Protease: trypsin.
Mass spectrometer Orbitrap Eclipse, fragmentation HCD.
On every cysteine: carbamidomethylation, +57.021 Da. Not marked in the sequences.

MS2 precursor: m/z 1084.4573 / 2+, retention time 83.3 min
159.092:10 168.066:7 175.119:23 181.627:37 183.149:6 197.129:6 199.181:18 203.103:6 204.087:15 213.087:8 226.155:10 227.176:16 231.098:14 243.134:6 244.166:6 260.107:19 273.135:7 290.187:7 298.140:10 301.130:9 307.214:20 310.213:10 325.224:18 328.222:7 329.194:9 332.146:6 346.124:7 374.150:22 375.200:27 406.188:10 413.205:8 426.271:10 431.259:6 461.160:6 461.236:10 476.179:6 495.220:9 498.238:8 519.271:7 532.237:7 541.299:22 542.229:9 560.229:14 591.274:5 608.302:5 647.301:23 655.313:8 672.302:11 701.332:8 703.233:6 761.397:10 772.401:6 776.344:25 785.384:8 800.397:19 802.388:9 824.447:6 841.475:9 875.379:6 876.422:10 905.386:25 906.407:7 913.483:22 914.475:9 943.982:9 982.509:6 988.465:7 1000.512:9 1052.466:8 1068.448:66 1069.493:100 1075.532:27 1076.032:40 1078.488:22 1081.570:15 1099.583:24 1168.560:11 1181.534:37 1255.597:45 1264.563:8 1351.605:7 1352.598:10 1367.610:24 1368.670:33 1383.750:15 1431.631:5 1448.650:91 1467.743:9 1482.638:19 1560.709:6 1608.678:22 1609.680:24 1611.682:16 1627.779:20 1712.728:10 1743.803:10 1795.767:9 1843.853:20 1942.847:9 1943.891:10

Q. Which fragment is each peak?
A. {"y1 +R": 175.119, "y3 +CA": 406.188, "y4 +I": 519.271, "y6 +EI": 761.397, "y7 +D": 876.422, "y9 +SD": 1078.488, "y10 +W": 1264.563, "y11 +S": 1351.605, "y12 +P": 1448.650, "y13 +C": 1608.678, "b2 +MQ": 260.107, "b3 +N": 374.150, "b4 +W": 560.229, "y12-NH3": 1431.631, "b5-NH3": 703.233, "a4": 532.237, "Imm-W": 159.092, "y11 isotope": 1352.598, "y13 isotope": 1609.680}

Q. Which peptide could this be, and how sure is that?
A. MQNWCPSWSDDEIICAR (firm)
Another precursor seems to contribute: LLTETEDWLYEEGEDQAK [z=2] - b2 227.176, b3 328.222, y4 461.236, y6 647.301, y7 776.344, b7 802.388, y8 905.386, b8 988.465, y9 1068.448, y10 1181.534, y11 1367.610, y12 1482.638, y13 1611.682, y14 1712.728